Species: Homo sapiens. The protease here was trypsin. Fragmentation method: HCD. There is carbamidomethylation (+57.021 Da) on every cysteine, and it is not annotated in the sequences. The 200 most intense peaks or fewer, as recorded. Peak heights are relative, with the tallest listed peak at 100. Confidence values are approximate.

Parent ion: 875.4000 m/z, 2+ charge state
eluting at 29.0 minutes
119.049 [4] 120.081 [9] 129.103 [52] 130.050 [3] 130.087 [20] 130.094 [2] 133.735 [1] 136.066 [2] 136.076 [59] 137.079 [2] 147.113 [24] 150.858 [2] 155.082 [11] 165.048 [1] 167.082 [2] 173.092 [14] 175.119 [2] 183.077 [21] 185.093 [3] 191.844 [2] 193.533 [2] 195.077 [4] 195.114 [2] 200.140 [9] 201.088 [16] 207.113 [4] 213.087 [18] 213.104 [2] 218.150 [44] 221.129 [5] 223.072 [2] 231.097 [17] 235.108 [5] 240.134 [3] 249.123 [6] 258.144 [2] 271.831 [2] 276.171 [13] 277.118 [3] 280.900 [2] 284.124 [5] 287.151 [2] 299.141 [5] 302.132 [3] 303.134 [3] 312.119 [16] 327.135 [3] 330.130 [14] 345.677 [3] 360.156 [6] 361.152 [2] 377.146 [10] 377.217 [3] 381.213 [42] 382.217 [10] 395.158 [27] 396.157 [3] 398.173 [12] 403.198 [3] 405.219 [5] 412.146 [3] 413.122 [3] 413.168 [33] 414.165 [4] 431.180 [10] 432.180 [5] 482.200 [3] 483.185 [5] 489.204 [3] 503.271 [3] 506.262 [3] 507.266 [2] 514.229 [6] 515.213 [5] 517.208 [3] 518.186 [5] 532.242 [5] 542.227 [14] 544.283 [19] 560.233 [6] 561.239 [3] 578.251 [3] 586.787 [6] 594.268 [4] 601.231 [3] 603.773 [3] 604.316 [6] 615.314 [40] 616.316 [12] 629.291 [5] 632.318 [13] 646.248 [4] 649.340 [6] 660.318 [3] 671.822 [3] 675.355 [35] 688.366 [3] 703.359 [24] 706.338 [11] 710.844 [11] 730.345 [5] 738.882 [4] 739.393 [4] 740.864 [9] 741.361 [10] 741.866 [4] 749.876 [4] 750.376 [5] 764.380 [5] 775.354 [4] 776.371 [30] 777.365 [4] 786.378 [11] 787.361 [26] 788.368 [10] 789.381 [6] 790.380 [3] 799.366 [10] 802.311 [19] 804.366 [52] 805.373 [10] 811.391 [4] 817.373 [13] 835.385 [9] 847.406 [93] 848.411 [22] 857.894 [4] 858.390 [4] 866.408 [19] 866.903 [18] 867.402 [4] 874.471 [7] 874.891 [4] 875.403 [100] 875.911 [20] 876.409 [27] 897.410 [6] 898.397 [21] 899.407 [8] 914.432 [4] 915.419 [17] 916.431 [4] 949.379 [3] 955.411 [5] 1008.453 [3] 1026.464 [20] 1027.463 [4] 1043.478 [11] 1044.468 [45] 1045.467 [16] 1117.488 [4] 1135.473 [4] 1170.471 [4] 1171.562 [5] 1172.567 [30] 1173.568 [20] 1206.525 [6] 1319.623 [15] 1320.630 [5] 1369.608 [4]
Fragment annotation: {"147.11": "y1 +K", "218.15": "y2 +A", "381.21": "y3 +Y", "544.28": "y4 +Y", "615.31": "y5 +A", "730.35": "y6 +N(deam)", "787.36": "y7 +G", "915.42": "y8 +Q", "1044.47": "y9 +E", "1172.57": "y10 +K", "586.79": "y10^2", "1319.62": "y11 +F", "660.32": "y11^2", "710.84": "y12^2 +T", "775.35": "y13^2 +E", "201.09": "b2 +EA", "330.13": "b3 +E", "431.18": "b4 +T", "578.25": "b5 +F", "706.34": "b6 +K", "835.39": "b7 +E", "1135.47": "b10 +QGN(deam)", "1206.53": "b11 +A", "603.77": "b11^2", "1369.61": "b12 +Y", "129.10": "y1-H2O", "130.09": "y1-NH3", "200.14": "y2-H2O", "898.40": "y8-NH3", "1026.46": "y9-H2O", "514.23": "y9-NH3^2", "183.08": "b2-H2O", "312.12": "b3-H2O", "413.17": "b4-H2O", "560.23": "b5-H2O", "817.37": "b7-H2O", "1117.49": "b10-H2O", "173.09": "a2", "302.13": "a3", "866.41": "precursor-H2O^2", "875.40": "precursor^2", "207.11": "AY-CO internal", "213.09": "ET-H2O internal", "221.13": "TF-CO internal", "231.10": "ET internal", "235.11": "AY internal", "240.13": "KE-H2O internal", "249.12": "TF internal", "258.14": "KE internal", "276.17": "FK internal", "299.14": "YY-CO internal", "327.14": "YY internal", "377.22": "TFK internal", "398.17": "AYY internal", "506.26": "ETFK internal", "120.08": "imm(F)", "136.08": "imm(Y)", "137.08": "imm(Y) iso1", "382.22": "y3 iso1", "432.18": "b4 iso1", "507.27": "ETFK internal iso1", "561.24": "b5-H2O iso1", "616.32": "y5 iso1", "788.37": "y7 iso1", "866.90": "precursor-H2O^2 iso1", "867.40": "precursor-H2O^2 iso2", "875.91": "precursor^2 iso1", "876.41": "precursor^2 iso2", "899.41": "y8-NH3 iso1", "1027.46": "y9-H2O iso1", "1045.47": "y9 iso1", "1173.57": "y10 iso1", "1320.63": "y11 iso1"}
Interpretation: EAETFKEQGN(deam)AYYAK
Confidence: secure, 99%
Next best: none close
Mods: deamidation on N10
Chemical formula: C78H112N18O28
Theoretical neutral mass: 1748.7893 Da
Error: -2.2 ppm
Explained intensity: 63%
Bonds covered: 13 of 14
Observed mass: 1748.785 Da